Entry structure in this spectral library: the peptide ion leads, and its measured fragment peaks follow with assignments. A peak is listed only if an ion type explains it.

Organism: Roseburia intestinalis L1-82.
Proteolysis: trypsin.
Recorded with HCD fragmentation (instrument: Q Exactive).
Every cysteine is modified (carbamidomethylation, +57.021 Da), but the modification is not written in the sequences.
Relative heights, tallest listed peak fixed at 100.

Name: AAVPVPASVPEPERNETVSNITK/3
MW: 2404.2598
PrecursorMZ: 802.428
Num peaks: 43
169.097 22 PA internal
169.133 76 VP-CO internal
197.128 69 VP internal
199.107 3 PE-CO internal
215.139 3 IT internal
227.102 5 PE internal
230.149 5 y(2)-H2O
238.118 22 PAS-H2O internal
240.134 6 ASV-H2O internal
242.149 20 b(3)
248.160 20 y(2)
256.129 31 PAS internal
258.145 4 ASV internal
268.165 9 AVP internal
296.196 8 VPV internal
311.207 5 a(4)
339.202 27 b(4)
355.197 22 VPAS internal
361.243 5 y(3)
365.218 6 PVPA internal
410.276 3 a(5)
438.271 5 b(5)
452.250 4 PVPAS internal
475.286 4 y(4)
551.320 3 PVPASV internal
562.320 10 y(5)
581.291 4 PASVPE internal
694.362 7 y(12)++
694.864 8 y(12)++ isotope
798.900 4 y(14)-NH3++
807.409 61 y(14)++
856.943 4 y(15)++
857.445 5 y(15)++ isotope
900.459 25 y(16)++
935.978 13 y(17)++
975.500 5 y(18)-H2O++
984.504 100 y(18)++
1034.037 5 y(19)++
1082.563 29 y(20)++
1387.720 7 y(12)
1596.790 5 y(14)-NH3
1613.811 29 y(14)
1967.991 3 y(18)
Probability correct: 99%